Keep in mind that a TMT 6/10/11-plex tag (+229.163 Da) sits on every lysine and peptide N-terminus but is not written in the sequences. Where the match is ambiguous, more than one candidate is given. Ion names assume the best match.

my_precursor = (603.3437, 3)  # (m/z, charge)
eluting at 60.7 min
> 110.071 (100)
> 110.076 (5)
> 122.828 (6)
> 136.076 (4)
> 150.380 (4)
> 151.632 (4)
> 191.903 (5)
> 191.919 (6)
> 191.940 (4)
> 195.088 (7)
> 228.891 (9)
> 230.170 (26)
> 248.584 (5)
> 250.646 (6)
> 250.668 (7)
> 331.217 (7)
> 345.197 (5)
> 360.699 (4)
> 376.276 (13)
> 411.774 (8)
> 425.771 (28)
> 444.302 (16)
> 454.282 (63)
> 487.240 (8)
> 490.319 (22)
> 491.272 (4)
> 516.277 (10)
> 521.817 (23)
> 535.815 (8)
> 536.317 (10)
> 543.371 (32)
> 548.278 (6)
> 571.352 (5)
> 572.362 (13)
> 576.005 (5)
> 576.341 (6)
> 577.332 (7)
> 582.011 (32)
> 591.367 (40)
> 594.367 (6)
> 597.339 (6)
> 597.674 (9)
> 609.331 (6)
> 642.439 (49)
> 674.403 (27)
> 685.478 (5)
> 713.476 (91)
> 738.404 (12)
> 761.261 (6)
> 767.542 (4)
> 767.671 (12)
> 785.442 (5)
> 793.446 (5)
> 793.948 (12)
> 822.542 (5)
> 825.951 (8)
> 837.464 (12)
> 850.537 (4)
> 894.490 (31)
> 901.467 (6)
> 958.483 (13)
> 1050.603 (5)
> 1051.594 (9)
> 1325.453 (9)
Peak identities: 110.071 Imm-H; 136.076 Imm-Y; 195.088 HG internal; 230.170 intact tag; 331.217 b1; 360.699 y4-H2O++; 376.276 y1; 425.771 b6++; 444.302 b2; 454.282 b7++; 490.319 y2; 516.277 y7-CH4SO++; 535.815 b8++; 536.317 b8++ isotope; 543.371 b3; 548.278 y7++; 582.011 prec-CH4SO+++; 591.367 y3; 597.339 prec-H2O+++; 597.674 prec-H2O+++ isotope; 609.331 b9++; 642.439 b4; 674.403 y4-CH4SO; 685.478 a5; 713.476 b5; 738.404 y4; 822.542 a6; 837.464 y5-CH4SO; 850.537 b6; 894.490 y6-CH4SO; 901.467 y5; 958.483 y6
Proposed peptides:
#1 TIVVAHGYM(ox)TNK (0.99)
Molecular formula: C75[13C]8H136N18[15N]2O22S | Calculated monoisotopic mass: 1807.0068 Da | Precursor mass error: +1.4 ppm | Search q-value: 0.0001 | Precursor neutral mass: 1807.009 Da | Residues whose order the peaks leave open: none

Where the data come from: The origin of the sample is Lacticaseibacillus rhamnosus. Sample conditions: strain: BS-Pro-8 (KCTC 15876BP); material: bacterial vesicles (extracellular vesicles and cell-derived vesicles, pooled); method: TMT 6-plex, nano-LC C18, Orbitrap Exploris 480; tmt channels: extracellular vesicles and cell-derived vesicles. Digested with trypsin. Fragmentation was done with HCD.